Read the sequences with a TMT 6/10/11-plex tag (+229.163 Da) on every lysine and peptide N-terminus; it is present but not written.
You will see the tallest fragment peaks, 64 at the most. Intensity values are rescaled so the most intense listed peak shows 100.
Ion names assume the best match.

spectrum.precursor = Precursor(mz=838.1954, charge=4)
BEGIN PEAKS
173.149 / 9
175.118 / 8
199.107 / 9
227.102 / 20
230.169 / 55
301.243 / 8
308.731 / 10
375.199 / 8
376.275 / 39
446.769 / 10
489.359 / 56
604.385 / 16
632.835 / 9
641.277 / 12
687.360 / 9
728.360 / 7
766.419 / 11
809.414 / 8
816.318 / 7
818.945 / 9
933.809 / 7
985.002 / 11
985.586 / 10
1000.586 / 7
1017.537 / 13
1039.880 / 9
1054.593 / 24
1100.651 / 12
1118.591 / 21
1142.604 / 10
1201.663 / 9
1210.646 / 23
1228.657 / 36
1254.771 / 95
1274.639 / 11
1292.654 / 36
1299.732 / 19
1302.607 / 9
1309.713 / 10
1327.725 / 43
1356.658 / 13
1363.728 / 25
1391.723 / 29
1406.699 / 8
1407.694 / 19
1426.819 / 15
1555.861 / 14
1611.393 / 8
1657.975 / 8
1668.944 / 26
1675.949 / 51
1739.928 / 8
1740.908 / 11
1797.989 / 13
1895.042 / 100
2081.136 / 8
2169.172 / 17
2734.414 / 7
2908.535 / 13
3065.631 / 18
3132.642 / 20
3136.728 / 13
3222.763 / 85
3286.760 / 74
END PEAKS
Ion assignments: 230.169 -> whole tag | 376.275 -> y1 | 489.359 -> y2 | 604.385 -> y3 | 641.277 -> internal PELEGD | 728.360 -> b9++ | 985.586 -> y7 | 1118.591 -> b6-CH4SO | 1254.771 -> y9 | 1292.654 -> b8-CH4SO | 1356.658 -> b8 | 1391.723 -> b9-CH4SO | 1426.819 -> y11 | 1555.861 -> y12 | 1668.944 -> y13 | 1797.989 -> y14 | 1895.042 -> y15 | 2081.136 -> y17
Likeliest peptide: M(+15.99)KGEM(+15.99)DSSVPELEGDLRGPQVDIK [very high, 99%]
Modified residues: oxidation on M1 and oxidation on M5 | Chemical formula: C134[13C]12H244N33[15N]3O48S2 | Calculated monoisotopic mass: 3348.7514 Da | Mass error: +0.3 ppm | Share of listed intensity explained: 42% | Backbone bonds with an ion: 12 of 23 | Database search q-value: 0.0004 | Observed mass: 3348.752 Da | Order not shown by the fragments: M1-S7, G14-D15, L16-R17, G18-V21

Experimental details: Species sampled: Canis lupus familiaris. Experimental condition: strain: MDCK-II. Protease used: trypsin. Spectrometer: Orbitrap Fusion Lumos.